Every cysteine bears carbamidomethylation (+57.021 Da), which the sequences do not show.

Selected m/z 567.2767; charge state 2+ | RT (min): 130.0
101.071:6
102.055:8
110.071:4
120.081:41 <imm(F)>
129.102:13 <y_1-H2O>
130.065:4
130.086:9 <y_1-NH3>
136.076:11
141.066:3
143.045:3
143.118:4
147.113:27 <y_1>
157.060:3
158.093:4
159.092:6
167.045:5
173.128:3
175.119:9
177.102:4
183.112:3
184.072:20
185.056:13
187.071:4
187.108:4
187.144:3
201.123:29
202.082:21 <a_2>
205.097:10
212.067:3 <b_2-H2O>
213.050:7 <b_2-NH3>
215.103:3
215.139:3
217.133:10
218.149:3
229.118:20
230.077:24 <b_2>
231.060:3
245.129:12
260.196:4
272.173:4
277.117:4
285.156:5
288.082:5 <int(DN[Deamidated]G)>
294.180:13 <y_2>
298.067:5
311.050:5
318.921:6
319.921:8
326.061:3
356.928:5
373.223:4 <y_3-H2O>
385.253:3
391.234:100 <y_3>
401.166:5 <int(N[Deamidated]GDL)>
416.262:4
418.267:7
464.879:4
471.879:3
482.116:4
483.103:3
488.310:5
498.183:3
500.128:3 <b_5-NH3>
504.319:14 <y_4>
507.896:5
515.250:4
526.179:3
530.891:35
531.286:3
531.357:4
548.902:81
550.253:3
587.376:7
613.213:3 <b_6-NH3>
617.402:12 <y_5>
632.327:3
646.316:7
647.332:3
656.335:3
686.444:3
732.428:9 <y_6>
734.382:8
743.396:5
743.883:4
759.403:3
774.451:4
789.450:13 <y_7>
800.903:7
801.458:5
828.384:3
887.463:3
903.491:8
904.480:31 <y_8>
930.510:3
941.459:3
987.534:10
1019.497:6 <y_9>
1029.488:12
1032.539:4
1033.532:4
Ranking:
- NDN[Deamidated]GDLLPFK	very high
Molecular formula: C50H76N12O18; Monoisotopic mass: 1132.5401 Da; Precursor mass error: -1.1 ppm; Share of listed intensity explained: 40%; From protein: 1-acyl-sn-glycerol-3-phosphate acyltransferase beta (AGPAT2, O15120); Position in protein: 176-185; Residues whose order the peaks leave open: none

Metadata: The material is from Homo sapiens. Conditions of this sample: material: colorectal tissue, microdissected cells (FFPE); clinical group: adenoma. Protease for the digest: trypsin. The spectra were recorded with HCD fragmentation.